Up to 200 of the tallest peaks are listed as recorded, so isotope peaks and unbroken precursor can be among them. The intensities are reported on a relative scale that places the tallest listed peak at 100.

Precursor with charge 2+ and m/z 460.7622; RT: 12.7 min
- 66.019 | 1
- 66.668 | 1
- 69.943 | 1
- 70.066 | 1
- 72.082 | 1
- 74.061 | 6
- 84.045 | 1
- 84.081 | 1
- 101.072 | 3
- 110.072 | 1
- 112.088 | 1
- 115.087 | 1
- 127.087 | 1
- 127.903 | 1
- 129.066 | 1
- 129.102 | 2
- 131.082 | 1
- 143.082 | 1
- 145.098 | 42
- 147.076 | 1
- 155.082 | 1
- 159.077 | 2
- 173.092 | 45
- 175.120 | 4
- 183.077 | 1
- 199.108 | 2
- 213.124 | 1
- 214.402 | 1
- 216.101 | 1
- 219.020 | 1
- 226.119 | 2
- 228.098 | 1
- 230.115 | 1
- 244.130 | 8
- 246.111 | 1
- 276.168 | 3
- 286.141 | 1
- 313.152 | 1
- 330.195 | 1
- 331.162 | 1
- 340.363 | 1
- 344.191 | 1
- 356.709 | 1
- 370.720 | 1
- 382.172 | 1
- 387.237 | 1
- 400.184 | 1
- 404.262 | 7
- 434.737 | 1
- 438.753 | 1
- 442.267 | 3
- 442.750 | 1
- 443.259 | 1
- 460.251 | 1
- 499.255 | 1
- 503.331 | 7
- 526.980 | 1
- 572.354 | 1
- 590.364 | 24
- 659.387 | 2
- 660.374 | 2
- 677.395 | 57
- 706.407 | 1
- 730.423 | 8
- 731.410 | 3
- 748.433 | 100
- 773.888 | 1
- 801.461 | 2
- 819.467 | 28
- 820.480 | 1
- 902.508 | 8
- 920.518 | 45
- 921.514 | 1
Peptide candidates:
1. TAASSVKTR [confident]
Modified residues: none | Molecular formula: C37H69N13O14 | Precursor mass error: +1.3 ppm | Share of listed intensity explained: 93% | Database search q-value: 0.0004 | Protein's organism: Homo sapiens | Neutral mass: 919.510 Da | Stretches of unproven order: none
Peak identities:
y7 748.433
y6 677.395
b2 173.092
prec 920.518
a2 145.098
y8 819.467
y5 590.364
y7-H2O 730.423
b3 244.130
y3 404.262
y4 503.331
a1 74.061
y1 175.120
y2 276.168
y7-NH3 731.410
int(AS) 159.077
y8-H2O 801.461
b3-H2O 226.119
y6-H2O 659.387
y6-NH3 660.374
int(AA) 143.082
b4 331.162
int(AS-CO) 131.082
prec+i 921.514
b2-H2O 155.082
int(AA-CO) 115.087
y6-H2O^2 330.195
y5-H2O 572.354
b4-H2O 313.152
int(ASS-H2O) 228.098
b5-H2O 400.184
b6-H2O 499.255
int(AAS) 230.115
imm. K-NH3 84.081
y3-NH3 387.237
imm. R-NH3 112.088
imm. V 72.082
int(ASS) 246.111

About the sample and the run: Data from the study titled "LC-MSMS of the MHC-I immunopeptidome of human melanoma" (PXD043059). Sample species: Homo sapiens. Sample conditions: extract: MHC class I immunoprecipitated peptides. Prep note: protease digestion skipped. The data come from orbitrap.